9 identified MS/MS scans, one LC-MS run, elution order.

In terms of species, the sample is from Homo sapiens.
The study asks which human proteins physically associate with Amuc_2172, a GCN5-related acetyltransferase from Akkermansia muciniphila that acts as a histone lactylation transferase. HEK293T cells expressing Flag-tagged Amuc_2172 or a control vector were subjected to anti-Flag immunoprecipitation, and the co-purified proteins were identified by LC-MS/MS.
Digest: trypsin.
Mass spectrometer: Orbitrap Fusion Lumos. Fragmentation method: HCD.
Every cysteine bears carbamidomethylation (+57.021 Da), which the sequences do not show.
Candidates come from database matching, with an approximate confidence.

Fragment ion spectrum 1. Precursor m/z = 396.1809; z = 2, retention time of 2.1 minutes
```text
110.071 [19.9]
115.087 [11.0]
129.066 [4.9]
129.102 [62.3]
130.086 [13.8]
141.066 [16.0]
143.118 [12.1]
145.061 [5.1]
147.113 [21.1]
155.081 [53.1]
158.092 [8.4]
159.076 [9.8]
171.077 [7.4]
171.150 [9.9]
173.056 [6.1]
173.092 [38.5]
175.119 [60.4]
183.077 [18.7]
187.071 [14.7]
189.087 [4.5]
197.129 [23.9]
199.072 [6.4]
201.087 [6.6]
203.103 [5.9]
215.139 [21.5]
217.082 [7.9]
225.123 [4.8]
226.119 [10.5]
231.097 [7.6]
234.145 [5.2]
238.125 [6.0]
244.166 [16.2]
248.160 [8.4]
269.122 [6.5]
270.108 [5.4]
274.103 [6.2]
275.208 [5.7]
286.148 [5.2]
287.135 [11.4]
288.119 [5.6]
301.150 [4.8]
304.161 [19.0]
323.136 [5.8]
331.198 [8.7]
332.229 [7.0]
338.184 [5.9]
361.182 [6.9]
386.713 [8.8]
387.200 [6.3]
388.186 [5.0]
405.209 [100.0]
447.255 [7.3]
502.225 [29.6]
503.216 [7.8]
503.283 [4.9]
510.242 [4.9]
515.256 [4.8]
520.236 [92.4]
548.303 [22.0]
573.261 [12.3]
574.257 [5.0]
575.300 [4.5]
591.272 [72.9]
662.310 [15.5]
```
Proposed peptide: EAADTER (0.99)
Peak annotations:
175.119,y1
304.161,y2
405.209,y3
520.236,y4
591.272,y5
662.310,y6
201.087,b2
158.092,y1-NH3
286.148,y2-H2O
287.135,y2-NH3
387.200,y3-H2O
388.186,y3-NH3
502.225,y4-H2O
573.261,y5-H2O
183.077,b2-H2O
173.092,a2
159.076,AD-CO internal
187.071,AD internal
189.087,DT-CO internal
199.072,DT-H2O internal
203.103,TE-CO internal
217.082,DT internal
231.097,TE internal
270.108,ADT-H2O internal
288.119,ADT internal

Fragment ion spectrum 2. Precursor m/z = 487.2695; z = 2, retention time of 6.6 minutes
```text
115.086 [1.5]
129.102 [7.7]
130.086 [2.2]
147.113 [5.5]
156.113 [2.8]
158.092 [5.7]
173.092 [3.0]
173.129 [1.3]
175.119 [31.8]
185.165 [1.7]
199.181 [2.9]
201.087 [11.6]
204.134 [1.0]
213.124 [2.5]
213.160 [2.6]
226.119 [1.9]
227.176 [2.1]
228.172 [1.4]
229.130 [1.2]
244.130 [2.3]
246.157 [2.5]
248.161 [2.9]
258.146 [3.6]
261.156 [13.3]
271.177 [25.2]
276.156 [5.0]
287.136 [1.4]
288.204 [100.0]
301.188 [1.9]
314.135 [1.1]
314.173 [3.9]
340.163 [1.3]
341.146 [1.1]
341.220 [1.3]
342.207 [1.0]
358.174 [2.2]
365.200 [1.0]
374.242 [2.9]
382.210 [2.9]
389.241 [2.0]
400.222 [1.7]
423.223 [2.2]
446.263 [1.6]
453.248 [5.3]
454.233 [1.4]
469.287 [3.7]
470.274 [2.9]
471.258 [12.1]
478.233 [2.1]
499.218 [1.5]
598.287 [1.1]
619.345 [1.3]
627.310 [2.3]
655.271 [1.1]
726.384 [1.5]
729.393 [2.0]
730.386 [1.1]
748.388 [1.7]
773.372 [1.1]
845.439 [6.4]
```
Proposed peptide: KPESNAVTK (0.90)
Peak annotations:
147.113,y1
248.161,y2
619.345,y6
748.388,y7
845.439,y8
423.223,y8²⁺
627.310,b6
726.384,b7
129.102,y1-H2O
130.086,y1-NH3
258.146,y5-NH3²⁺
730.386,y7-H2O

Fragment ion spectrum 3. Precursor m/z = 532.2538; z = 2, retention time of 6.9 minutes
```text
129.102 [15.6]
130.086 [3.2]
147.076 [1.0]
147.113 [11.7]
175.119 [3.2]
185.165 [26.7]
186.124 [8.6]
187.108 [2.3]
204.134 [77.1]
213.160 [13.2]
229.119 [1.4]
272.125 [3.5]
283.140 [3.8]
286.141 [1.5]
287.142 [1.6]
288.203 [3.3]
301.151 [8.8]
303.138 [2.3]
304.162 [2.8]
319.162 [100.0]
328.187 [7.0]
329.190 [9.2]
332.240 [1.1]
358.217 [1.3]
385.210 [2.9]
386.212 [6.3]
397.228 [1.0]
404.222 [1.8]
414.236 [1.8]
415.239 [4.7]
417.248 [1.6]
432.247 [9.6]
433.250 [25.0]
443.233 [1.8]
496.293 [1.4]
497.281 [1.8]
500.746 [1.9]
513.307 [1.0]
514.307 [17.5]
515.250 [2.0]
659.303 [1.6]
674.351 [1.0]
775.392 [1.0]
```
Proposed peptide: SSNTEQNGVK (0.85)
Peak annotations:
147.113,y1
417.248,y4
674.351,y6
775.392,y7
129.102,y1-H2O
130.086,y1-NH3
147.076,a2

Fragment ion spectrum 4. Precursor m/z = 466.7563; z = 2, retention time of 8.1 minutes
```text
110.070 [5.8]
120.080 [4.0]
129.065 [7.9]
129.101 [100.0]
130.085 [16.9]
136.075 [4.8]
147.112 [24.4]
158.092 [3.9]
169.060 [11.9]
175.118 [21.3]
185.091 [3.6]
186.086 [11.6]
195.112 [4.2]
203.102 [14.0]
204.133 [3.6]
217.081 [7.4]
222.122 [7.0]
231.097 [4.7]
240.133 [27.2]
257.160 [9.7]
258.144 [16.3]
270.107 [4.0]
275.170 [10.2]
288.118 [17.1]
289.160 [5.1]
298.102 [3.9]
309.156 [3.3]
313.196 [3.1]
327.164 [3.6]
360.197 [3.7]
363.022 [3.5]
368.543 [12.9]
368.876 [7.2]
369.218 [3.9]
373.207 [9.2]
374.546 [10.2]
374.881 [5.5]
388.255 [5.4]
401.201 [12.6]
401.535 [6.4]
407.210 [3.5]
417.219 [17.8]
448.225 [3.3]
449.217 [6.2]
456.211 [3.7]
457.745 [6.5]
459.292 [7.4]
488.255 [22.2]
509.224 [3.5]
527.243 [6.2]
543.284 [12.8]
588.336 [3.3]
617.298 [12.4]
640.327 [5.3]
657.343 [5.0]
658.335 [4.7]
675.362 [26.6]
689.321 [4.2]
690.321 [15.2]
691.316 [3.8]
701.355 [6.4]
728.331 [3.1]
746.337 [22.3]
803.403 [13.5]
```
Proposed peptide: EKSEAIQK (0.99)
Peak annotations:
147.112,y1
275.170,y2
388.255,y3
459.292,y4
588.336,y5
675.362,y6
258.144,b2
658.335,b6
129.101,y1-H2O
130.085,y1-NH3
257.160,y2-H2O
240.133,b2-H2O
327.164,b3-H2O
456.211,b4-H2O
527.243,b5-H2O
640.327,b6-H2O
457.745,prec-H2O²⁺
270.107,SEA-H2O internal
288.118,SEA internal
401.201,SEAI internal

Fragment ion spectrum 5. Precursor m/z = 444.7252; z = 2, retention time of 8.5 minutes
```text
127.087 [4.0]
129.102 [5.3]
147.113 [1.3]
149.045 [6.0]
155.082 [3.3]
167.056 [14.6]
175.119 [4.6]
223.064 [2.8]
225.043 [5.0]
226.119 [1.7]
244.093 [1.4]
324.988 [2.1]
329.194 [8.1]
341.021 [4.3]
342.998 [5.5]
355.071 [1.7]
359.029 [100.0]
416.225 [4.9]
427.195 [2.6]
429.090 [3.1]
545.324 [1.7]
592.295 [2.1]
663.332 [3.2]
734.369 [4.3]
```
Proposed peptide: GPAASTQEK (0.90)
Peak annotations:
147.113,y1
592.295,y5
663.332,y6
734.369,y7
155.082,b2
226.119,b3
129.102,y1-H2O
127.087,a2

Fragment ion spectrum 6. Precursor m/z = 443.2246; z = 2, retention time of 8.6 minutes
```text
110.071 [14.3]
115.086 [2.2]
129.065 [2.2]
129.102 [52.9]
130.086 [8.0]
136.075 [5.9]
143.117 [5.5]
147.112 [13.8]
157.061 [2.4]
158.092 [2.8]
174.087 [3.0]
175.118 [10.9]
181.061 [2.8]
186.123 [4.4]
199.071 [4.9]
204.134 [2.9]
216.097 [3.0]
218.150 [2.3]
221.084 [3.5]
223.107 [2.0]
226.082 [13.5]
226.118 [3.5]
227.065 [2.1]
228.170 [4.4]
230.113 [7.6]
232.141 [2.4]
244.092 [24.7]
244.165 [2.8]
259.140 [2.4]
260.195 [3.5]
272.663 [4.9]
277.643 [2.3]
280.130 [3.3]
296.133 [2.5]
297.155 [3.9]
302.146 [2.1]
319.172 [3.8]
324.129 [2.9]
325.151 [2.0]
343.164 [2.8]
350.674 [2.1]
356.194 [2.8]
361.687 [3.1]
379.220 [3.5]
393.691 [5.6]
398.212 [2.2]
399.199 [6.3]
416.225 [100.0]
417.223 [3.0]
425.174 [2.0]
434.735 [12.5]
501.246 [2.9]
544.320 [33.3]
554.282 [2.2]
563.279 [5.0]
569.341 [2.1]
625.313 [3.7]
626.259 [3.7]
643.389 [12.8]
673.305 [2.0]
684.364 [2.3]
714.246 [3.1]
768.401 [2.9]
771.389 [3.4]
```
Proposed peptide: NSDTAHIK (0.90)
Peak annotations:
147.112,y1
260.195,y2
569.341,y5
684.364,y6
771.389,y7
626.259,b6
129.102,y1-H2O
130.086,y1-NH3
174.087,a2
110.071,imm H

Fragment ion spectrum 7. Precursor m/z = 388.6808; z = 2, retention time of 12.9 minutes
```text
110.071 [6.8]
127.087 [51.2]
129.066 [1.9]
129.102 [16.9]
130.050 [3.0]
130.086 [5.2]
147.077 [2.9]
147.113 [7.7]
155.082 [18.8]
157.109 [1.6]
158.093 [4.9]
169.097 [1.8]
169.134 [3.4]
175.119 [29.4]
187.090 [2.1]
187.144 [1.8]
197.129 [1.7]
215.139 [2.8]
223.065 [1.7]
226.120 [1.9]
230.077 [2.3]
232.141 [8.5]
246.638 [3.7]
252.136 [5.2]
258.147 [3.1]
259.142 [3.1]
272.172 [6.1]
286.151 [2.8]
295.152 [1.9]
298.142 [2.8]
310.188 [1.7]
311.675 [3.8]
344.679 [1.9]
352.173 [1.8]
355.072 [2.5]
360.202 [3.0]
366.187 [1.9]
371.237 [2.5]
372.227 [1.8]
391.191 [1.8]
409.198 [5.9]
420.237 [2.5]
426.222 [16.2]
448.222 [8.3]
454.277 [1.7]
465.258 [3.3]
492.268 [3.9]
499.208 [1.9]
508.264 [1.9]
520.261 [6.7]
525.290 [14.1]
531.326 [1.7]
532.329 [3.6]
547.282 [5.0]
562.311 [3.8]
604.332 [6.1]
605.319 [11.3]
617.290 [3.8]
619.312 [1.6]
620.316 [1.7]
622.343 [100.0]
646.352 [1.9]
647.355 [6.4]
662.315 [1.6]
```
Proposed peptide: NDVTDGR (0.90)
Peak annotations:
175.119,y1
232.141,y2
448.222,y4
547.282,y5
662.315,y6
230.077,b2
157.109,y1-H2O
158.093,y1-NH3

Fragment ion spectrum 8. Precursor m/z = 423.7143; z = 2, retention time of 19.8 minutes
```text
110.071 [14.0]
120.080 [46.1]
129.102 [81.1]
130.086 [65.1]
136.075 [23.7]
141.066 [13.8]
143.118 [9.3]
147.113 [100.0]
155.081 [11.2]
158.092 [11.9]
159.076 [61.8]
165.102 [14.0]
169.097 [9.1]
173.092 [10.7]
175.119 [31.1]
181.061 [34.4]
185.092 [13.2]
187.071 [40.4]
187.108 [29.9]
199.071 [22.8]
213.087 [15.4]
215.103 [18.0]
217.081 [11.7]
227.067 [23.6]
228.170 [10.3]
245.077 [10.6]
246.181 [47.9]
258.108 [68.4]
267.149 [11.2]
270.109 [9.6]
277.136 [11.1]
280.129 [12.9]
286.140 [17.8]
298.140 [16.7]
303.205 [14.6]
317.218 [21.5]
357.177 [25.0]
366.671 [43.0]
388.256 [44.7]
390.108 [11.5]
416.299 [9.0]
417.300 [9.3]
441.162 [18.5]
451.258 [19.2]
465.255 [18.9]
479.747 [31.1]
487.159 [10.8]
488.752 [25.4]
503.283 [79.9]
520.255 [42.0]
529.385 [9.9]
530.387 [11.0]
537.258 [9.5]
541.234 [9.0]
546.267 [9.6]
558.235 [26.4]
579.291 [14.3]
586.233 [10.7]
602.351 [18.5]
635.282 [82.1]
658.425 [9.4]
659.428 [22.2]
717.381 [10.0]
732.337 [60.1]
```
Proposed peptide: EDVDAAVK (0.99)
Peak annotations:
147.113,y1
246.181,y2
317.218,y3
388.256,y4
503.283,y5
602.351,y6
717.381,y7
245.077,b2
129.102,y1-H2O
130.086,y1-NH3
228.170,y2-H2O
227.067,b2-H2O
441.162,b4-H2O
217.081,a2
258.108,DAA internal
286.140,VDA internal
357.177,VDAA internal

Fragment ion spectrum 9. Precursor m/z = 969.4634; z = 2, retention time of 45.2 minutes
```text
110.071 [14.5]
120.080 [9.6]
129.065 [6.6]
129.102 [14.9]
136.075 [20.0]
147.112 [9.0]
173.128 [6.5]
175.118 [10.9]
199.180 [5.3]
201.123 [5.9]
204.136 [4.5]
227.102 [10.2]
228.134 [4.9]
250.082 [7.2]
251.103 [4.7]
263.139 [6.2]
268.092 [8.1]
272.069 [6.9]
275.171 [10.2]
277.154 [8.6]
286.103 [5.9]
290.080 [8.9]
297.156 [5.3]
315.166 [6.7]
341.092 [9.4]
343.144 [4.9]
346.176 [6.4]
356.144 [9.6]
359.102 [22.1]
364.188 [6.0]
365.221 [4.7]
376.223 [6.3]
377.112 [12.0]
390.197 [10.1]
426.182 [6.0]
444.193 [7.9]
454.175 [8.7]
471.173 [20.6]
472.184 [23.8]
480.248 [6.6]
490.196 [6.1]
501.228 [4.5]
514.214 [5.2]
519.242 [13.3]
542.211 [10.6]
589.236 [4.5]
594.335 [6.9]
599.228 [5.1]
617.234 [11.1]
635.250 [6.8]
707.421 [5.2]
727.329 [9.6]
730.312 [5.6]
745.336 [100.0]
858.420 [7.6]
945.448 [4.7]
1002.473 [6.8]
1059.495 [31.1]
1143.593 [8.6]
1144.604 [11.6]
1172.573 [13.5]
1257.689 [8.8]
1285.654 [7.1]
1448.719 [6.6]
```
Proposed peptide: ECSIYLIGGSIPEEDAGK (0.99)
Peak annotations:
147.112,y1
204.136,y2
275.171,y3
390.197,y4
519.242,y5
745.336,y7
858.420,y8
945.448,y9
1002.473,y10
1059.495,y11
1172.573,y12
1285.654,y13
1448.719,y14
290.080,b2
377.112,b3
490.196,b4
129.102,y1-H2O
501.228,y5-H2O
727.329,y7-H2O
272.069,b2-H2O
359.102,b3-H2O
472.184,b4-H2O
635.250,b5-H2O
129.065,AG internal
173.128,SI-CO internal
201.123,SI internal
227.102,PE internal
228.134,IGG internal
277.154,IY internal
315.166,IGGS internal
346.176,SIY-H2O internal
356.144,PEE internal
364.188,SIY internal
471.173,PEED internal
542.211,PEEDA internal
599.228,PEEDAG internal
136.075,imm Y